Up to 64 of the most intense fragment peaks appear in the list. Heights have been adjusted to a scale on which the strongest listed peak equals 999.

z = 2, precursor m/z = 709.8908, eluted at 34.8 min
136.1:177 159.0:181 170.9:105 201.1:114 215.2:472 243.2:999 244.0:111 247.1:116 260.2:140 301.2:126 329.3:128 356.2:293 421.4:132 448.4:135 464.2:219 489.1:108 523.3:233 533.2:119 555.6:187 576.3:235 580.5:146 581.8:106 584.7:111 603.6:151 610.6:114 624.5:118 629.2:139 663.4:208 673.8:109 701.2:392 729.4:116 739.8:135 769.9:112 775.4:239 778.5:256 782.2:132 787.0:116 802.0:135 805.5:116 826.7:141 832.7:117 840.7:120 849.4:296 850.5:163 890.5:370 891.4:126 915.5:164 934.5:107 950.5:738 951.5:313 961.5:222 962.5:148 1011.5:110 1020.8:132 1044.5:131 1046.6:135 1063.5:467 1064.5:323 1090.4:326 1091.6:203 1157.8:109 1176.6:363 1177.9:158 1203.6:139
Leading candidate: IEILTADSQSTLK
Reliability: 0.99
Modified residues: none
Monoisotopic mass: 1417.7664 Da
Precursor error: +0.4 ppm
Share of listed intensity explained: 45%
Cleavages seen: 9 of 12
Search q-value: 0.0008
Peaks accounted for: 260.2 y2, 448.4 y4, 576.3 y5, 663.4 y6, 778.5 y7, 849.4 y8, 950.5 y9, 1063.5 y10, 1176.6 y11, 243.2 b2, 356.2 b3, 215.2 a2, 701.2 precursor-H2O 2+, 850.5 y8 iso1, 951.5 y9 iso1, 1064.5 y10 iso1

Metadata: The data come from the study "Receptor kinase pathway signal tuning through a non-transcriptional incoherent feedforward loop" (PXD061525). The sample comes from Arabidopsis thaliana. The study asks how CLE45 peptide signalling through the receptor kinase BAM3 regulates its downstream effector MAKR5 in Arabidopsis vascular development. MAKR5-GFP was immunoprecipitated from wild-type or bam3-2 backgrounds after mock or CLE45 treatment in three experiments (roots, seedlings, VISUAL-assay cotyledons). Interactors and MAKR5 phosphorylation were analysed by LC-MS/MS. Recorded for this sample: treatment: mock; material: cotyledons (VISUAL assay); time: 30 min treatment; extract: anti-GFP immunoprecipitate, MAKR5 gel band 60-100 kDa. Proteins were subjected to digestion with trypsin. MS instrument: Orbitrap Fusion. Fragments were measured at unit resolution, so match them within 0.5 m/z.